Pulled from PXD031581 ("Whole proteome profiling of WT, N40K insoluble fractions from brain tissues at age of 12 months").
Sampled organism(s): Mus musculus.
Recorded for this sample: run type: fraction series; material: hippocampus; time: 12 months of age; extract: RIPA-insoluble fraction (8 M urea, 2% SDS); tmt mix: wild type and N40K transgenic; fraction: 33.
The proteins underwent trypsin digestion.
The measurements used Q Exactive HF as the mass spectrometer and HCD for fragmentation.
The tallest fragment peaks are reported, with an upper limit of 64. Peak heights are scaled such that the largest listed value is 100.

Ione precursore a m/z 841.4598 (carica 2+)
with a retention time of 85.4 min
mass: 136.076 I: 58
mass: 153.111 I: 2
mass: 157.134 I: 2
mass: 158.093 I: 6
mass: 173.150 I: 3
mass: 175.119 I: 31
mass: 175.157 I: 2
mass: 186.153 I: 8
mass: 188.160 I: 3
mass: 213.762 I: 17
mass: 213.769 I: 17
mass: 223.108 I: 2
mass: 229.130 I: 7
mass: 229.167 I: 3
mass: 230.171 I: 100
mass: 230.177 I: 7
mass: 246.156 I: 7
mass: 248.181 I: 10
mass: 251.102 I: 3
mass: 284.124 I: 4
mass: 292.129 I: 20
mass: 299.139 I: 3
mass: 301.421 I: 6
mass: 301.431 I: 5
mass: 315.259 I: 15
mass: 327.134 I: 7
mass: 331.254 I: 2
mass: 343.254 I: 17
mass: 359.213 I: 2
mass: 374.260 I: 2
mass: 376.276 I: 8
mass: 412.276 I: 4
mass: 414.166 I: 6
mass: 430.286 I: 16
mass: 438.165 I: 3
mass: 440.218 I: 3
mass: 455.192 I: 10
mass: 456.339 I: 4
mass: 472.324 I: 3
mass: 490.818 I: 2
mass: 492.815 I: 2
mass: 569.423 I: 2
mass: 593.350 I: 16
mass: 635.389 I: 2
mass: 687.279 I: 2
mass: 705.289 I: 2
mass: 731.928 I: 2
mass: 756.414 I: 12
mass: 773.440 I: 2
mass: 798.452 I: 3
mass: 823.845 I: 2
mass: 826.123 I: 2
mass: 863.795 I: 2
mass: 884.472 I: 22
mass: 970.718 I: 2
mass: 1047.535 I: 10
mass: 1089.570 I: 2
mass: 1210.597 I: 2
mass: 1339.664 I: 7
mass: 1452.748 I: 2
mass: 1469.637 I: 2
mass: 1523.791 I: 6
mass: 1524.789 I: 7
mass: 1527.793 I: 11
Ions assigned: 136.076: Y immonium; 158.093: y1-NH3; 175.119: y1; 223.108: SY-CO internal; 229.130: y2-NH3; 230.171: tag ion; 246.156: y2; 251.102: SY internal; 292.129: YQ internal; 299.139: YY-CO internal; 315.259: a1; 327.134: YY internal; 343.254: b1; 412.276: b2-H2O; 414.166: SYY internal; 430.286: b2; 440.218: YYL internal; 455.192: YYQ internal; 472.324: y4; 593.350: b3; 635.389: y5; 756.414: b4; 798.452: y6; 884.472: b5; 1047.535: b6; 1089.570: y8; 1210.597: b7; 1339.664: y10
Candidate peptides:
1) (tmt)-ISYYQYYLIAR	99%
Modified residues: a TMT 6/10/11-plex tag on the N-terminus
Theoretical neutral mass: 1680.9078 Da
Precursor mass error: -1.7 ppm
Explained intensity: 72%
Backbone bonds with an ion: 9 of 10
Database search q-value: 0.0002
Protein: Long-chain-fatty-acid--CoA ligase ACSBG1 (Acsbg1, Q99PU5)
Residues: 130-140
Residues the ladder does not order: none